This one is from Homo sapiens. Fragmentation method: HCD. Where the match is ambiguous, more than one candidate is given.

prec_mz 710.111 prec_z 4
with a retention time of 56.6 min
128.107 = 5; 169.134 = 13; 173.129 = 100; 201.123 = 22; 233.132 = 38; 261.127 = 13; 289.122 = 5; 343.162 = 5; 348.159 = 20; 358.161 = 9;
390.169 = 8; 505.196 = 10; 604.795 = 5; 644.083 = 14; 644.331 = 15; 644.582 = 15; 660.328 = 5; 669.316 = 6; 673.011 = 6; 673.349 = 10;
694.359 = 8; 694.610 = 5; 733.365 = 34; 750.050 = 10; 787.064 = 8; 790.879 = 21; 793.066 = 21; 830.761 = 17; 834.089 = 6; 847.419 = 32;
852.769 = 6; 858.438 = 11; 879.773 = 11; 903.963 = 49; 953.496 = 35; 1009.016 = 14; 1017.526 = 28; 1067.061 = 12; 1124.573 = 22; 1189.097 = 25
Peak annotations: 604.80 is y9²⁺ | 669.32 is y10²⁺ +E | 733.37 is y11²⁺ +K | 790.88 is y12²⁺ +D | 847.42 is y13²⁺ +L | 903.96 is y14²⁺ +L | 953.50 is y15²⁺ +V | 1017.53 is y16²⁺ +Q | 1067.06 is y17²⁺ +V | 1124.57 is y18²⁺ +D | 750.05 is y18³⁺ | 1189.10 is y19²⁺ +E | 793.07 is y19³⁺ | 830.76 is y20³⁺ +I | 879.77 is y21³⁺ +M[+15.9949] | 201.12 is b2 +SI | 348.16 is b3 +M[+15.9949] | 1009.02 is y16-NH3²⁺ | 173.13 is a2 | 233.13 is internal IM[+15.9949]-CO | 261.13 is internal IM[+15.9949] | 343.16 is internal DVQ | 358.16 is internal IED | 390.17 is internal M[+15.9949]IE | 505.20 is internal M[+15.9949]IED
Proposed sequence: SIM[+15.9949]IEDVQVLLDKENEEMLFNRR (prob. 99%)
Modifications: oxidation on M3
Formula: C121H201N33O41S2
Monoisotopic mass: 2836.4099 Da
Taxon: Homo sapiens
Residues whose order the peaks leave open: S1-I2, N15-R23